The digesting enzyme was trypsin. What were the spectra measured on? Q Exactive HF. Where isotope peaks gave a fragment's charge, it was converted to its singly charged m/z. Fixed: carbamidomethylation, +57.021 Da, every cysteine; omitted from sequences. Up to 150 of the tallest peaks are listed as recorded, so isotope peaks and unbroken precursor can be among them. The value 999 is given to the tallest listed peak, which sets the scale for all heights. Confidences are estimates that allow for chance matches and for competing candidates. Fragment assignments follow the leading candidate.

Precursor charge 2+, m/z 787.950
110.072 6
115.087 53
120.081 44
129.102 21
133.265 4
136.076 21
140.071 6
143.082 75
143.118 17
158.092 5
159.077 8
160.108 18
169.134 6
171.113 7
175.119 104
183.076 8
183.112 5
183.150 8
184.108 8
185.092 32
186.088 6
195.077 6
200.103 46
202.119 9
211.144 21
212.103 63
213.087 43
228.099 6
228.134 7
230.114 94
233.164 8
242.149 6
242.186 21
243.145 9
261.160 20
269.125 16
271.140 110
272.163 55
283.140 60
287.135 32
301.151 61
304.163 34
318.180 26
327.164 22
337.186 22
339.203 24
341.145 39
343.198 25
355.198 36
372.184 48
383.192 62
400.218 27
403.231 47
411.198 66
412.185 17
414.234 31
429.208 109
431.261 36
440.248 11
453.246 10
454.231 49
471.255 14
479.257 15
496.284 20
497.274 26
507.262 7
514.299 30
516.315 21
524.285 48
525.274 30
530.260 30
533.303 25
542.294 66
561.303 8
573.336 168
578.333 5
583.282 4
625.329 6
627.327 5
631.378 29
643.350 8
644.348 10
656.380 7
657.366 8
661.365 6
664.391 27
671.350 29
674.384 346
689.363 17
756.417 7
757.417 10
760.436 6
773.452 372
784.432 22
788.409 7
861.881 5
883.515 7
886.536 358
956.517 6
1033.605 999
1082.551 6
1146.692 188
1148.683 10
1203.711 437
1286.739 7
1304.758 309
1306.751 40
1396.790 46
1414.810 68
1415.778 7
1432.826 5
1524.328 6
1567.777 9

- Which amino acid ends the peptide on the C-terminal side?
  Arginine, i.e. R.

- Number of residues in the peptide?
  Length: 15 residues.

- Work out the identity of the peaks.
  175.12 (y_1); 304.16 (y_2); 403.23 (y_3); 516.32 (y_4); 573.34 (y_5); 674.38 (y_6); 773.45 (y_7); 886.54 (y_8); 1033.61 (y_9); 1146.69 (y_10); 1203.71 (y_11); 1304.76 (y_12); 1432.83 (y_13); 143.08 (b_2); 271.14 (b_3); 372.18 (b_4); 429.21 (b_5); 542.29 (b_6); 689.36 (b_7); 158.09 (y_1-17); 287.14 (y_2-17); 1286.74 (y_12-18); 1414.81 (y_13-18); 1415.78 (y_13-17); 411.20 (b_5-18); 412.19 (b_5-17); 524.29 (b_6-18); 671.35 (b_7-18); 784.43 (b_8-18); 115.09 (a_2); 243.15 (a_3); 514.30 (a_6); 661.37 (a_7); 143.12 (internal GI-28); 159.08 (internal TG); 171.11 (internal GI); 200.10 (internal AQ); 202.12 (internal QT-28); 212.10 (internal QT-18); 230.11 (internal QT); 233.16 (internal IF-28); 261.16 (internal IF); 272.16 (internal TGI); 283.14 (internal AQT-18); 301.15 (internal AQT); 318.18 (internal GIF); 400.22 (internal QTGI); 120.08 (imm. F)

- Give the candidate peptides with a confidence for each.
  AAQTGIFLVTGLVER - very strong, 99%

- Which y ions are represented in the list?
  y1, y2, y3, y4, y5, y6, y7, y8, y9, y10, y11, y12 and y13.

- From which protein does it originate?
  CN hydrolase domain-containing protein (BJF96_g3938, A0AA44WK02), residues 133 to 147.

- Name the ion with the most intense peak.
  mz=1033.605; ion=y_9; description=the last 9 residues (FLVTGLVER), charge 1+

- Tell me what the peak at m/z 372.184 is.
  m/z 372.184 = b_4; the first 4 residues (AAQT), charge 1+.